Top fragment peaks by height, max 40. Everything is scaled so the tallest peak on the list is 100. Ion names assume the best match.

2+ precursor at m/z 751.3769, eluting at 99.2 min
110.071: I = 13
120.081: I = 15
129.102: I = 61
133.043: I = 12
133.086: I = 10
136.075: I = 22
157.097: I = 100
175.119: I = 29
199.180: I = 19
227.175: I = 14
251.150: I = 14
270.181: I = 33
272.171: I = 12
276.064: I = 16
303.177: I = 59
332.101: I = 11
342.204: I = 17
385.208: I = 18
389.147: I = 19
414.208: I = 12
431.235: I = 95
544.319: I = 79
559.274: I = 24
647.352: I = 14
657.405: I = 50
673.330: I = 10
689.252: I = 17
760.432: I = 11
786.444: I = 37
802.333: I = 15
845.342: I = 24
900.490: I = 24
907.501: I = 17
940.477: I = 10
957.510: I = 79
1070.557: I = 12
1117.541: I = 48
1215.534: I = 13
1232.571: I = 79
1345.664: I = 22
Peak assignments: {"b1": 157.097, "y3": 431.235, "y4": 544.319, "y8": 957.510, "y10": 1232.571, "a1": 129.102, "y2": 303.177, "y5": 657.405, "y9": 1117.541, "y6": 786.444, "b2": 270.181, "y1": 175.119, "b7": 845.342, "y7": 900.490, "y9 2+": 559.274, "int(LL-CO)": 199.180, "int(LDC(cam))": 389.147, "b3": 385.208, "int(DC(cam))": 276.064, "int(LL)": 227.175, "y10-NH3": 1215.534, "y3-NH3": 414.208, "imm. C(cam)": 133.043, "int(C(cam)GN)": 332.101, "y8-NH3": 940.477, "y11 2+": 673.330}
Proposed peptide: (carb)-LLDC(cam)GNELLQQR (confidence 99%)
Explained intensity: 82% | Backbone bonds with an ion: 11 of 11 | Species: Homo sapiens | Residues the ladder does not order: none

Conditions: The specimen is from Homo sapiens. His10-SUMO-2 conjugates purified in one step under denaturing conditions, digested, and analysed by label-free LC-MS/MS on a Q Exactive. Digestion enzyme: trypsin. Fragmentation = HCD.